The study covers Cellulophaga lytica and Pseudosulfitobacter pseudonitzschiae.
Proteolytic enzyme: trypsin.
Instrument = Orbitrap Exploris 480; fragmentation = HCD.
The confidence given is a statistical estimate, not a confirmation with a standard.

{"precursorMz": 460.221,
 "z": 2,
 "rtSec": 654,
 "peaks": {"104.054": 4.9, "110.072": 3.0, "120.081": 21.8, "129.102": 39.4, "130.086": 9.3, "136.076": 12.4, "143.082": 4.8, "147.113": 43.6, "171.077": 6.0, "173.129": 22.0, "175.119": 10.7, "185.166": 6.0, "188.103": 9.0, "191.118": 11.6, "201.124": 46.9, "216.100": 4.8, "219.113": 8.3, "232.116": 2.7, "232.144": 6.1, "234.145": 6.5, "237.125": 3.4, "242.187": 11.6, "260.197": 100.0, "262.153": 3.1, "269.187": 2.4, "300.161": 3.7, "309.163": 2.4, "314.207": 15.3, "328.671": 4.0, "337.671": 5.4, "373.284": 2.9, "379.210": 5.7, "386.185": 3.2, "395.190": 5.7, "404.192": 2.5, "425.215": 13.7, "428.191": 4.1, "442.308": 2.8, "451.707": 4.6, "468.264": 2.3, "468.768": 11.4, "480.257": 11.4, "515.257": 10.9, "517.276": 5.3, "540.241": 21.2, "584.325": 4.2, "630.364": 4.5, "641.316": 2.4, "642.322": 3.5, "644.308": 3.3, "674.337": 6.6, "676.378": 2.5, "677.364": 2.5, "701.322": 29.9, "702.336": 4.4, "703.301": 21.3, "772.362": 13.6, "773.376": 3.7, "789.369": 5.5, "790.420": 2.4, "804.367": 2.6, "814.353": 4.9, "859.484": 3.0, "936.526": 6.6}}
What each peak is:
  175.119 y1
  515.257 y5
  701.322 y7
  772.362 y8
  219.113 b2
  191.118 a2
  451.707 precursor-17(2+)
  120.081 immonium F
Putative peptide: FAGEGGPER
How sure: fair, 70%
Neutral mass: 918.427 Da